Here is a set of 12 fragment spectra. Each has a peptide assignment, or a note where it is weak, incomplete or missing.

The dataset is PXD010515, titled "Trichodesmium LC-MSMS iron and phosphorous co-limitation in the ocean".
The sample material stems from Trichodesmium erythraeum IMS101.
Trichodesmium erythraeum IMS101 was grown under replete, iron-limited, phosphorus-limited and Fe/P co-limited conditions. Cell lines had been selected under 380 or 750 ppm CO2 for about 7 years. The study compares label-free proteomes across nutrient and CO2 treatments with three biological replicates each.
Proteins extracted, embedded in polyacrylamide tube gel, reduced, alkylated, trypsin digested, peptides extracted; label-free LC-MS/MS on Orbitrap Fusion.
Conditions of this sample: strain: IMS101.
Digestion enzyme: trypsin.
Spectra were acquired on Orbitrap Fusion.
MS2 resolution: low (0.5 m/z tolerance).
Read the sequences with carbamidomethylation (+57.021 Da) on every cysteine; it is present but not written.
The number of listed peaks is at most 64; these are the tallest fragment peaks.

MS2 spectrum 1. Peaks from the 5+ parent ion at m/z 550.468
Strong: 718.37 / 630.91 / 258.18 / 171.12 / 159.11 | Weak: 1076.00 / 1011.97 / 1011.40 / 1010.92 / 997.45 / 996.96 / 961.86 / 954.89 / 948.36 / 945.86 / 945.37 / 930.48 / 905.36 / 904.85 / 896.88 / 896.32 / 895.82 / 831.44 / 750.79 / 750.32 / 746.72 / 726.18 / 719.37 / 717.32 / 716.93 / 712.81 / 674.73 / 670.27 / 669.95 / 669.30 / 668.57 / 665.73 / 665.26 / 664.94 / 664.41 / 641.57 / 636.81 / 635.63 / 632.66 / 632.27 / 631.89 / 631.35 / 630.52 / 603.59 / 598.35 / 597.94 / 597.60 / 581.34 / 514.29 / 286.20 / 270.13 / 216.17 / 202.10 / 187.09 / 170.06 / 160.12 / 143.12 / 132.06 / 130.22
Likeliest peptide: unassigned

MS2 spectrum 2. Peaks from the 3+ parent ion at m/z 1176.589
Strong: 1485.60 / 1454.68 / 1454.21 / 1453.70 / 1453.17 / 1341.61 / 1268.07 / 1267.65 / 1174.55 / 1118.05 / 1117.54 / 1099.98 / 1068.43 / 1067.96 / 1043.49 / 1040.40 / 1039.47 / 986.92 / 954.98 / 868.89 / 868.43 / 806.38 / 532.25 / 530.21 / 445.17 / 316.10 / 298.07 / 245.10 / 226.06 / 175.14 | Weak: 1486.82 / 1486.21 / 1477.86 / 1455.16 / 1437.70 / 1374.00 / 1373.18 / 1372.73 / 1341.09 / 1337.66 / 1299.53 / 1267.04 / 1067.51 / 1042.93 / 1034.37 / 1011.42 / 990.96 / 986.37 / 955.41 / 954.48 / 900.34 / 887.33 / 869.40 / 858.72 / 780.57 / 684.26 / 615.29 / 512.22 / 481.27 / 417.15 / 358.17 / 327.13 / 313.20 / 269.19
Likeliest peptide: not identified

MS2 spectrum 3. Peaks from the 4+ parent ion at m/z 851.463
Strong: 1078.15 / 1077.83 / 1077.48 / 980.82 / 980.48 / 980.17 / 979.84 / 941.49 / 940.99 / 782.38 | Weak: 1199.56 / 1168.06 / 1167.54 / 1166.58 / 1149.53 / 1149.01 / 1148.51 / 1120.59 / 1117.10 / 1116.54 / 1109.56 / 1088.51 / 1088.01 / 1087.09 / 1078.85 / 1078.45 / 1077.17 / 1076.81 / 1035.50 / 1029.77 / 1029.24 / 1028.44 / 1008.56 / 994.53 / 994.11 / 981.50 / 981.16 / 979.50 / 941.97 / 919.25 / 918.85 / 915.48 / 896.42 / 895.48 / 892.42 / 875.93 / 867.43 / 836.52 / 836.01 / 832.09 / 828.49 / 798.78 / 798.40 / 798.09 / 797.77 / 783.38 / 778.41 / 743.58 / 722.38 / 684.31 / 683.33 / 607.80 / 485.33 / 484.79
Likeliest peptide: not identified

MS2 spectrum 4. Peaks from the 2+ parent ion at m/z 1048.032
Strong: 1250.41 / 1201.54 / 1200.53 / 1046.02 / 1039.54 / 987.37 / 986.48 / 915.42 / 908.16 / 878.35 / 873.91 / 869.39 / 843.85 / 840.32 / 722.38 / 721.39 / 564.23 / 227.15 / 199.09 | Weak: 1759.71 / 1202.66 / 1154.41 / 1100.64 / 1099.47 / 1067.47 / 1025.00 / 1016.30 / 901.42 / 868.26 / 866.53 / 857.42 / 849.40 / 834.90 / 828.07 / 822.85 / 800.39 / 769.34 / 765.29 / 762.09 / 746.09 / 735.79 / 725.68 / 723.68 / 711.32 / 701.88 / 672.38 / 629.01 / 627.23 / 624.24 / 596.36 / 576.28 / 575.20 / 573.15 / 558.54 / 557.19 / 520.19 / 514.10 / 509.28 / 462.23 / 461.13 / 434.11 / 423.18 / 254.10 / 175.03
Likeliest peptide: no confident match

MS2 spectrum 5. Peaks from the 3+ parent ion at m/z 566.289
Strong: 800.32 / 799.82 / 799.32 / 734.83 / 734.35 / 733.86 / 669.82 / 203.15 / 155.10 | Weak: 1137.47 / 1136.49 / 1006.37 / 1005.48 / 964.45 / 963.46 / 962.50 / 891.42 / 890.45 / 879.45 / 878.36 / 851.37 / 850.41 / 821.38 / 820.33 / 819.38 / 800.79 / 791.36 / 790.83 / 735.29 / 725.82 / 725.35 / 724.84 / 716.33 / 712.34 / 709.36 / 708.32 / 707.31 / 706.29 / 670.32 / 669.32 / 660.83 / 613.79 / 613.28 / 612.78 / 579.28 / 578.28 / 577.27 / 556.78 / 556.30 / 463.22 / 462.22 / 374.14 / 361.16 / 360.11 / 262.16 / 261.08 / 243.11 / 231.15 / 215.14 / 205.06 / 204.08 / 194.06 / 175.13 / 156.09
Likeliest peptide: none found

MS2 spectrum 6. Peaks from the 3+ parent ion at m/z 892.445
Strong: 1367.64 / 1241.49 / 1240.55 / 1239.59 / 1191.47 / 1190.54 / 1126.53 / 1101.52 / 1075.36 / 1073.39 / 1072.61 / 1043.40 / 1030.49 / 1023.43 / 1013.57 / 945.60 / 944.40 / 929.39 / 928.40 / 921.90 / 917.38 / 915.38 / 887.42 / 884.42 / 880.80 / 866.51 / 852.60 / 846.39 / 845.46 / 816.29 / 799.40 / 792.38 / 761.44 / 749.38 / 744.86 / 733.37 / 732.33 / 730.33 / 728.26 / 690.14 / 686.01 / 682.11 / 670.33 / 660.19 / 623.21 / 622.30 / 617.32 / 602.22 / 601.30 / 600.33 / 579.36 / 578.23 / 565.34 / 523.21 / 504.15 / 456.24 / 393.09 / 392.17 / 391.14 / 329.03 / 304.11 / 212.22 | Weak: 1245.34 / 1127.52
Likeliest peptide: none found

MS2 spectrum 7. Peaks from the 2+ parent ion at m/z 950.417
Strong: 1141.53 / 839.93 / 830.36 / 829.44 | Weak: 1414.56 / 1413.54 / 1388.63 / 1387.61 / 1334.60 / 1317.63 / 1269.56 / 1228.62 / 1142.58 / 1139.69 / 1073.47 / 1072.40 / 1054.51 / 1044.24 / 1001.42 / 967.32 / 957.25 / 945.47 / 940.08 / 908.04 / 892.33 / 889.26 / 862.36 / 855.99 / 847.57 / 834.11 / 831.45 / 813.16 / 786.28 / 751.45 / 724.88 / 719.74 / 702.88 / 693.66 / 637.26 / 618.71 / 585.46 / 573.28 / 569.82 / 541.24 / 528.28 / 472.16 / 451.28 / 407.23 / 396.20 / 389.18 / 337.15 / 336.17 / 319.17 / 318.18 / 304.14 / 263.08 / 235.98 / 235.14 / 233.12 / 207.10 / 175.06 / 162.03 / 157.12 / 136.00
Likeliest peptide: none found

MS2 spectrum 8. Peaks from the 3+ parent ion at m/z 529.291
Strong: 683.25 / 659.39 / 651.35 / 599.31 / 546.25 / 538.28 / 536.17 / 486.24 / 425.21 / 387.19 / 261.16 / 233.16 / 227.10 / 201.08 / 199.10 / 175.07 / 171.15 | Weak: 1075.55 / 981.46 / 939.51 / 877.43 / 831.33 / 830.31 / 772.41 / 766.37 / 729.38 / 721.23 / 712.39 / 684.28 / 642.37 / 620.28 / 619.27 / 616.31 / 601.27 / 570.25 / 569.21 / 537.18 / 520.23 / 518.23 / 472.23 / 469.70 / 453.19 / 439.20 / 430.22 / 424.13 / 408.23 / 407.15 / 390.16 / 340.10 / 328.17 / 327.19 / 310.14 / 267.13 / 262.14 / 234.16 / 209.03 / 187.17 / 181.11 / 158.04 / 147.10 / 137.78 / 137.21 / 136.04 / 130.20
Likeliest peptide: no reliable match

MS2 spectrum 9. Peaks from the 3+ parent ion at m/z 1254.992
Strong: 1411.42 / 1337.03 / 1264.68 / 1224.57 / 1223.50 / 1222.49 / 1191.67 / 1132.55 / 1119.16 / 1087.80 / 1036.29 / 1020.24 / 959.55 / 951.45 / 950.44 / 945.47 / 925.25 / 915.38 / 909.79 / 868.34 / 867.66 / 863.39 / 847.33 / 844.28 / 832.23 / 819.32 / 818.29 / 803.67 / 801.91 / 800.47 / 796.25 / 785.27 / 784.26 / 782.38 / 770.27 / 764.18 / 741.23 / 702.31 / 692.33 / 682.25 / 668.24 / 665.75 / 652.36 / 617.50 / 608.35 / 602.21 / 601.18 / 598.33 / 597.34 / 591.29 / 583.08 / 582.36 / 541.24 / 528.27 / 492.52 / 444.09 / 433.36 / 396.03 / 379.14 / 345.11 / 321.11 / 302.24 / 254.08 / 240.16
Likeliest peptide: none found

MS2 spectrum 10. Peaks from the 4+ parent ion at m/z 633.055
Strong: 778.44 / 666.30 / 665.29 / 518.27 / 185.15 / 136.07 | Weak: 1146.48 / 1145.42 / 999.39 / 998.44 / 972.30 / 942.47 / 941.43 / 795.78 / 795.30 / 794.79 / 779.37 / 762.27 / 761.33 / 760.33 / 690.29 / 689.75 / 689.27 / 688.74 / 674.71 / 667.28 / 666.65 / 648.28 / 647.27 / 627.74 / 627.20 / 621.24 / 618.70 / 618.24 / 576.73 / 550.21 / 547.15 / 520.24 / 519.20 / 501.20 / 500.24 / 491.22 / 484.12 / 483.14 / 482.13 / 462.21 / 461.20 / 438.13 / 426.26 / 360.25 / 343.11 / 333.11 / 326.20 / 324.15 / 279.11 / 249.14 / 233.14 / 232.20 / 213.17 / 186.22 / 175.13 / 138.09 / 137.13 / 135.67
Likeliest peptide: no confident match

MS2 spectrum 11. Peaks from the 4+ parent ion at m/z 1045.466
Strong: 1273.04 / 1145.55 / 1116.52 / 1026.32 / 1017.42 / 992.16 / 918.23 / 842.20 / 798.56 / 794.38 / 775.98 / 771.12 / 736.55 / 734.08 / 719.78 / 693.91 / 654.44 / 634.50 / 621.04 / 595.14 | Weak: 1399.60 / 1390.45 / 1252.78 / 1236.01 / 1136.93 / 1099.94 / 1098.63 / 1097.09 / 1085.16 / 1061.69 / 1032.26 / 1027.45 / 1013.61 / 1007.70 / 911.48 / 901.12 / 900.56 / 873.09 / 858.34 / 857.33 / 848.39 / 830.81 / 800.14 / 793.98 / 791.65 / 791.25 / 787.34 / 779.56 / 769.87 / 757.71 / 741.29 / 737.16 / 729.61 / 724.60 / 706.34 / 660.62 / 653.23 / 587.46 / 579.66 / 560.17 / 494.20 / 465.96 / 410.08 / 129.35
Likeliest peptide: none found

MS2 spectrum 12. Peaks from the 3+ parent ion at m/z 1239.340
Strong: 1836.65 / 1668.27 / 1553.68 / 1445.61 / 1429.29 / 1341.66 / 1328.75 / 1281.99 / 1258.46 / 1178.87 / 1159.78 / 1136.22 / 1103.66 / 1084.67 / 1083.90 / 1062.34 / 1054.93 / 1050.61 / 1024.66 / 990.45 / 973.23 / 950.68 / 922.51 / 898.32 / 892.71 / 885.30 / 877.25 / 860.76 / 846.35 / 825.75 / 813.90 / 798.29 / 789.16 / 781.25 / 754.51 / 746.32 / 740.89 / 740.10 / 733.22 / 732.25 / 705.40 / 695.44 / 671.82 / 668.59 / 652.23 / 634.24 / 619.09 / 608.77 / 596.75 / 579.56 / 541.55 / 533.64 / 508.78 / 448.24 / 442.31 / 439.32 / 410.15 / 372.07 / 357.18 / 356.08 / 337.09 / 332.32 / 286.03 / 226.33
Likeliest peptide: not identified